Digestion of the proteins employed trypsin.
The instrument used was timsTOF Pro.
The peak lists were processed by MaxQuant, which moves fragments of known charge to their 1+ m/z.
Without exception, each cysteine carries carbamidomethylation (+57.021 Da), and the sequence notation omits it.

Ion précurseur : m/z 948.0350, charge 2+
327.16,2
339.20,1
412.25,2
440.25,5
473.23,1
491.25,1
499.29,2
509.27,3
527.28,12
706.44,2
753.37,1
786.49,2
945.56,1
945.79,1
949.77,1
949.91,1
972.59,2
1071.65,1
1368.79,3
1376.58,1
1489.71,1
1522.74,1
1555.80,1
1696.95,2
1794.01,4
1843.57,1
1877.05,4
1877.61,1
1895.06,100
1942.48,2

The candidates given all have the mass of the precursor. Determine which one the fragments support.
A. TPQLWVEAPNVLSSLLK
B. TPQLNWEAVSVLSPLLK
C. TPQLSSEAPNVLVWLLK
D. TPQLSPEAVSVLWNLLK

Choice D (TPQLSPEAVSVLWNLLK). Matched b and y ions: 4 for A, 4 for B, 6 for C and 10 for D.

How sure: 0.99
Marked peaks:
| m/z | ion |
|---|---|
| 786.49 | y6 |
| 972.59 | y8 |
| 1071.65 | y9 |
| 1368.79 | y12 |
| 1696.95 | y15 |
| 1794.01 | y16 |
| 327.16 | b3 |
| 440.25 | b4 |
| 527.28 | b5 |
| 753.37 | b7 |
| 509.27 | b5-H2O |
| 412.25 | a4 |
| 499.29 | a5 |
| 1895.06 | precursor |
| 339.20 | PQL internal |